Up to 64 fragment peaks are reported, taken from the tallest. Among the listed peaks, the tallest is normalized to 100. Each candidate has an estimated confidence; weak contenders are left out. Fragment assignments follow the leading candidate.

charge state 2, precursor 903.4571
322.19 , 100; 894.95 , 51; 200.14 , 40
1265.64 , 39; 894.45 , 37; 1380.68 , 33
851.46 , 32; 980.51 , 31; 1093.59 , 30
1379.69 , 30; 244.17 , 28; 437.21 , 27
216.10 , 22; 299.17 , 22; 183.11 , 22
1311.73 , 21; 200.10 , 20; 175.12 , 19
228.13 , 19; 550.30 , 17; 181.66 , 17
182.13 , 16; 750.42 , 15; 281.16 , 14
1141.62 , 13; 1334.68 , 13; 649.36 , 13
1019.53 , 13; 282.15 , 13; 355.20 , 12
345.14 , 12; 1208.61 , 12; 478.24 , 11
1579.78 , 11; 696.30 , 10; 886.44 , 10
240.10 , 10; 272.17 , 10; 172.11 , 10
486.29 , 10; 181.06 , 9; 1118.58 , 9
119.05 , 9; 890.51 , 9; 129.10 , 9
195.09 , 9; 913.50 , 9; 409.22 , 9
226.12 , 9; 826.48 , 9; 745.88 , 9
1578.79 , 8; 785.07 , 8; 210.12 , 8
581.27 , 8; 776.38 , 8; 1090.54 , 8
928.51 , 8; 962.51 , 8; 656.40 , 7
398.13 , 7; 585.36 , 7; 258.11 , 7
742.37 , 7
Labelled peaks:
| m/z | ion |
|---|---|
| 172.11 | int. AQ-CO |
| 175.12 | y1 |
| 200.10 | int. AQ |
| 200.14 | a2 |
| 210.12 | b2-H2O |
| 228.13 | b2 |
| 281.16 | b3-H2O |
| 282.15 | b3-NH3 |
| 299.17 | b3 |
| 322.19 | y2 |
| 409.22 | b4-H2O |
| 437.21 | y3 |
| 550.30 | y4 |
| 581.27 | b6-NH3 |
| 649.36 | y5 |
| 696.30 | b7-NH3 |
| 750.42 | y6 |
| 851.46 | y7 |
| 894.45 | precursor-H2O++ |
| 894.95 | precursor-NH3++ |
| 980.51 | y8 |
| 1093.59 | y9 |
| 1208.61 | y10 |
| 1265.64 | y11 |
| 1379.69 | y12 |
| 1380.68 | y12 13C |
| 1578.79 | y14 |
| 1579.78 | y14 13C |
Putative peptide: QVAQNGDLETTVIDFR
Match confidence: very strong
Modifications: none | Molecular formula: C77H124N22O28 | Calculated monoisotopic mass: 1804.8955 Da | Precursor error: +2.3 ppm | Bond coverage: 14 of 15 | Protein match: Possible penicillin-binding protein (Rv1730c, P71988) | Residues: 429-444 | Organism: Mycobacterium tuberculosis | Measured neutral mass: 1804.900 Da

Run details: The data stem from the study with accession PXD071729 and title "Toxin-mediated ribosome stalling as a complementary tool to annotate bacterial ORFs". The sample was sourced from Mycobacterium tuberculosis H37Rv. Peptides were generated by digestion with trypsin. Data acquired on Orbitrap Eclipse.